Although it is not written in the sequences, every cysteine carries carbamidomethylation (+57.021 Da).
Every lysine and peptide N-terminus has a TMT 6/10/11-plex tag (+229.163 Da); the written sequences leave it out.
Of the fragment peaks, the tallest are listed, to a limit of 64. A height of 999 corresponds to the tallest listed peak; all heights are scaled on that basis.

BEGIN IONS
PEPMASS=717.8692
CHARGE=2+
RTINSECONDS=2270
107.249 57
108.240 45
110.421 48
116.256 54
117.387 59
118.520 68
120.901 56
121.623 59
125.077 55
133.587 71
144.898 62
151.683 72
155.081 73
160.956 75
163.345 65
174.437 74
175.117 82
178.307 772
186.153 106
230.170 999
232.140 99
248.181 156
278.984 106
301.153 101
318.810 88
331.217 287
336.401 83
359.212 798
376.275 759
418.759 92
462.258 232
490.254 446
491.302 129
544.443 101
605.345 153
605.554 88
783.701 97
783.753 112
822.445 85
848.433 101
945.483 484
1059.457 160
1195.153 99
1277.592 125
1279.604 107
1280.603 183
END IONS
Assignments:
376.275 → y1
491.302 → y2
605.345 → y3
848.433 → y5
945.483 → y6
359.212 → b1
490.254 → b2
1059.457 → b7
331.217 → a1
462.258 → a2
230.170 → cleaved tag
Possible identities:
1. EMPNENDK | 99%
Elemental formula: C54[13C]8H101N13[15N]2O21S
Calculated mass: 1433.7226 Da
Error: +0.9 ppm
Explained intensity: 55%
Backbone bonds with an ion: 6 of 7
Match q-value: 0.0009
Protein: Vesicle-associated membrane protein-associated protein A (Vapa, Q9WV55)
Residues: 131-138
Species: Mus musculus
Precursor neutral mass: 1433.724 Da
Specificity: one end was not made by the enzyme

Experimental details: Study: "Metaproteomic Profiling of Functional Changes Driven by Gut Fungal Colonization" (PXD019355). Source species: Mus musculus. The protein sample was treated with trypsin for digestion. Mass spectrometer: Orbitrap Fusion Lumos. Fragmentation method: HCD.